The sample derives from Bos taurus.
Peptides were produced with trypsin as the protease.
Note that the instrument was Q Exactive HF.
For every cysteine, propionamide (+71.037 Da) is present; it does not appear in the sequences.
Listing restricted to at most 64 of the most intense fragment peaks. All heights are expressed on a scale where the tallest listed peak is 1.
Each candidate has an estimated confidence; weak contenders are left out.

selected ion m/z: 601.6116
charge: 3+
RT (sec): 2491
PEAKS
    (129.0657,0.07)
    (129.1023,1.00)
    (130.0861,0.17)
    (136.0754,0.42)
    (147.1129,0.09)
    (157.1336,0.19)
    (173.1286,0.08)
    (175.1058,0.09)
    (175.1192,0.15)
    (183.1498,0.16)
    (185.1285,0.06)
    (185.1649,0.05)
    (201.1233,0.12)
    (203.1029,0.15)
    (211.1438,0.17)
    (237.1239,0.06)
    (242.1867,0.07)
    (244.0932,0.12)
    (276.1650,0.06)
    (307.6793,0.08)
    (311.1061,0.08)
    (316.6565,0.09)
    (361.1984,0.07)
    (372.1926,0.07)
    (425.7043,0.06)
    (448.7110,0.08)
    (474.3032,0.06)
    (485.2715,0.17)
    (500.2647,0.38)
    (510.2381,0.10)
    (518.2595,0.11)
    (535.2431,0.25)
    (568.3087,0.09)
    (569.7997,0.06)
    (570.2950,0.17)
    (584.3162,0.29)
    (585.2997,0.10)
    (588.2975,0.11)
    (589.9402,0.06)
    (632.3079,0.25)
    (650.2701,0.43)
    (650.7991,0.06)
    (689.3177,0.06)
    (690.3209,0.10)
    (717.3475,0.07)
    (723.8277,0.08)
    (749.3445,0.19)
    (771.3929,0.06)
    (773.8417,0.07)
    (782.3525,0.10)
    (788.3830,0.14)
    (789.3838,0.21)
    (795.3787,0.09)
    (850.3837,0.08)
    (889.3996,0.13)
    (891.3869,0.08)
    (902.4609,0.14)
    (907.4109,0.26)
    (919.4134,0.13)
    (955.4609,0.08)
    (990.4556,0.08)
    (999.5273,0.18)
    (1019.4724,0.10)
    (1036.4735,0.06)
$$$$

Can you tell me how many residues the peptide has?
Residue count: 15.

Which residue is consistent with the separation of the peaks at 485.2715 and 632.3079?
The separation is 147.0364, consistent with methionine (M) with oxidation at residue mass 147.0354.

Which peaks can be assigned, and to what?
y1 175.1192
y2 361.1984
y3 535.2431
y4 650.2701
y5 749.3445
y6 850.3837
y6^2 425.7043
y7 907.4109
y12^2 773.8417
b4 372.1926
b5 485.2715
b6 632.3079
b6^2 316.6565
b7 795.3787
b8^2 448.7110
y7-H2O 889.3996
y8-H2O 990.4556
b6-CH4SO 568.3087
b10-H2O 1036.4735
int. GAD 244.0932
Y immonium 136.0754

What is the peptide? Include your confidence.
KGADIM[Oxidation]YTGTVDCWR (99%)

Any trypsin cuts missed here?
1: after K1.

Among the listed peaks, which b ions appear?
b4, b5, b6, b7 and b8.

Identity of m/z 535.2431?
m/z 535.2431, ion y3, the last 3 residues (CWR), charge 1+.